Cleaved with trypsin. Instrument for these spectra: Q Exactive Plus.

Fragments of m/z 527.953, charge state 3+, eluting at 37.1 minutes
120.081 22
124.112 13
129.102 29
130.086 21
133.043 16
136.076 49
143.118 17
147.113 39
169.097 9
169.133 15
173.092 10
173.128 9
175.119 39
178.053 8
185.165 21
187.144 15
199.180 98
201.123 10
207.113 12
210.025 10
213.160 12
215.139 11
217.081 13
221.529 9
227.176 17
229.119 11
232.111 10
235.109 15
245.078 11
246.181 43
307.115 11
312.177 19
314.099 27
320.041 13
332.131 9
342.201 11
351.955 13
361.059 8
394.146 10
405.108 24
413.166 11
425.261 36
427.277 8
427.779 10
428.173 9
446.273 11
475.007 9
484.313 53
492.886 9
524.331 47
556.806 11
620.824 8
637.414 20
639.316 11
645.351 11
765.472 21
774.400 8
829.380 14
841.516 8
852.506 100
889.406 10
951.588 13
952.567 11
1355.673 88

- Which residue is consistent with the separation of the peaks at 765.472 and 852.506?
  Observed 87.034, residue mass 87.032, matched to serine (S).

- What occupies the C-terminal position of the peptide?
  R = arginine.

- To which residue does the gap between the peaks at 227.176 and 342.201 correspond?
  A residue mass of 115.027, that of aspartate (D), matches the observed gap of 115.025.

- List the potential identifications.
  LIDEC(+57.02)VSQIVLHR
Estimated confidence: 99%
Could also be: nothing close

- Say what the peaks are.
  133.043 Imm-C(cam)
175.119 y1
199.180 a2
227.176 b2
312.177 y2
342.201 b3
405.108 internal DEC(+57.02)
425.261 y3
524.331 y4
620.824 y10^2+
637.414 y5
765.472 y6
852.506 y7
1355.673 y11

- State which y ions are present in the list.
  y1, y2, y3, y4, y5, y6, y7, y10 and y11.